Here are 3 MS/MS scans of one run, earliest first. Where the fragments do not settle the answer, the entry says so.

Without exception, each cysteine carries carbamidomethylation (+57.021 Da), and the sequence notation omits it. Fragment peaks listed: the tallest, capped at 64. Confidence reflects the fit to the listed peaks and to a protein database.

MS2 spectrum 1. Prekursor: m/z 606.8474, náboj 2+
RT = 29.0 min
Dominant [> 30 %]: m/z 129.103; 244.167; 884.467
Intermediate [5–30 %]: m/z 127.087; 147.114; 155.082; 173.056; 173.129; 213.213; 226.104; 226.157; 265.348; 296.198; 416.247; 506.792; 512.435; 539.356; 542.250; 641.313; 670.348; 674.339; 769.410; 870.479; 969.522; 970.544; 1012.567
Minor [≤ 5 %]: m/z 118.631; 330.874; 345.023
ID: SLKSEEPVVPK
Probability: 0.98
Modifications: none; Molecular formula: C54H93N13O18; Share of listed intensity explained: 75%; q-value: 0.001; Species: Pogona vitticeps; Neutral mass: 1211.680 Da
Matched peaks:
y(2): 244.167
y(1)-H2O: 129.103
y(8): 884.467
y(9)++: 506.792
a(2): 173.129
b(9): 969.522
y(9): 1012.567
b(6): 674.339
y(2)-H2O: 226.157
y(1): 147.114
y(5): 539.356
int. PVV: 296.198
b(4): 416.247

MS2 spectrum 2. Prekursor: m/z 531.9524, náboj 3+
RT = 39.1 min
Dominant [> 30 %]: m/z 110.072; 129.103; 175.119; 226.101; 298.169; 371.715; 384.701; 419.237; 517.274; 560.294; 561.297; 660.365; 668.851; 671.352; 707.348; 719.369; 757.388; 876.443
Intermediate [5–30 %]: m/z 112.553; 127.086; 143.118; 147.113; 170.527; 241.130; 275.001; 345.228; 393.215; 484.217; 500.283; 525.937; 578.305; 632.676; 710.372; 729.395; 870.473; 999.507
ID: TRLEQEIETYRR
Probability: 0.95
Modifications: none; Molecular formula: C67H112N22O23; Share of listed intensity explained: 46%; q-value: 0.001; Neutral mass: 1592.835 Da
Matched peaks:
b(6): 757.388
y(10)++: 668.851
y(6)++: 419.237
y(1): 175.119
y(4)++: 298.169
y(5)-NH3: 707.348
prec-H2O+++: 525.937
b(11)++: 710.372
y(4)-NH3: 578.305
b(4): 500.283
b(8): 999.507
b(7): 870.473
a(6): 729.395
b(2)-NH3: 241.130

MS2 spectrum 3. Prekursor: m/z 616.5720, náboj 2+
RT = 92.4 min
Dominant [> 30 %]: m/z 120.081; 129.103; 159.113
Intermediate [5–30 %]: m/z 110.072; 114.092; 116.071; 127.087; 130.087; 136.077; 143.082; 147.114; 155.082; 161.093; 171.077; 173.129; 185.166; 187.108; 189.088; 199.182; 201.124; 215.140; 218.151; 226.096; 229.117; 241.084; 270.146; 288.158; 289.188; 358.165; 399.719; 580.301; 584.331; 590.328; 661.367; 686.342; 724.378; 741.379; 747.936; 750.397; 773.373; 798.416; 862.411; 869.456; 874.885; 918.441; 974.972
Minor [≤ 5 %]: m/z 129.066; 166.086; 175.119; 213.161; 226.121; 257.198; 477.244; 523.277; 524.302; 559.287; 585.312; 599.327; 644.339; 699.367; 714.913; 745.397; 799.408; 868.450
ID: unassigned
Neutral mass: 1231.129 Da

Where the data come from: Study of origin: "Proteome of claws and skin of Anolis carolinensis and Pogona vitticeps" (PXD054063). Organisms in this study: Anolis carolinensis and Pogona vitticeps. Sample details: material: back skin. The digestion used trypsin. Spectra were acquired by HCD fragmentation; the instrument was Orbitrap Exploris 480.